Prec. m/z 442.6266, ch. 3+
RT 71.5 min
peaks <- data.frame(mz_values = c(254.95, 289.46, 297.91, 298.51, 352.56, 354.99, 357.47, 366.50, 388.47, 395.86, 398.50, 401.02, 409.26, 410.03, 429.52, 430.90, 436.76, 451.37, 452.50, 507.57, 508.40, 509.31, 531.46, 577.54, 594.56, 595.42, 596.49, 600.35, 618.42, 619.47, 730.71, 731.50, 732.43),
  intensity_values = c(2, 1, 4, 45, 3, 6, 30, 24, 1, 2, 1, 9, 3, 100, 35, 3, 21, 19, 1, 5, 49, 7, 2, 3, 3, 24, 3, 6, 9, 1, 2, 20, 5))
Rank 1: [+304.2071]-LLSLSGK[+304.2071]
Est. probability: 50%
Other contenders: [+304.2071]-LLSISGK[+304.2071] 40%; [+304.2071]-ILSLSGK[+304.2071] 5%; [+304.2071]-LISISGK[+304.2071] 5%
The sequence fits with Ile and with Leu.
Assigned peaks (best match):
298.51 → y3++
354.99 → y4++
357.47 → b4-H2O++
366.50 → b4++
401.02 → b5-H2O++
410.03 → b5++
429.52 → b6-H2O++
436.76 → precursor-H2O+++
451.37 → y1
452.50 → y1 13C
508.40 → y2
509.31 → y2 13C
531.46 → b2
595.42 → y3
596.49 → y3 13C
600.35 → b3-H2O
618.42 → b3
619.47 → b3 13C
731.50 → b4
732.43 → b4 13C

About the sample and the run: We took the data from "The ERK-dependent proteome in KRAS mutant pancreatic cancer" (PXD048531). This sample is of Homo sapiens origin. Urea lysis, reduction/alkylation, LysC/trypsin digestion, TMTpro 16-plex labelling, high-pH RP fractionation (24 proteome fractions; Fe-NTA then TiO2 phosphoenrichment), nanoLC C18 120 min on Orbitrap Fusion Lumos, SPS-MS3 for proteome, HCD MS2 for phosphoproteome. Experimental condition: material: cultured cells; health: pancreatic ductal adenocarcinoma (KRAS mutant); extract: total peptides (global proteome); multiplexed conditions: SCH772984 1 uM vs vehicle (DMSO), 1 h and 24 h; fraction: 8. The proteins were cleaved with trypsin. Spectra were acquired by CID fragmentation; the instrument was Orbitrap Fusion Lumos. Low-resolution MS/MS; allow 0.5 m/z on fragment masses.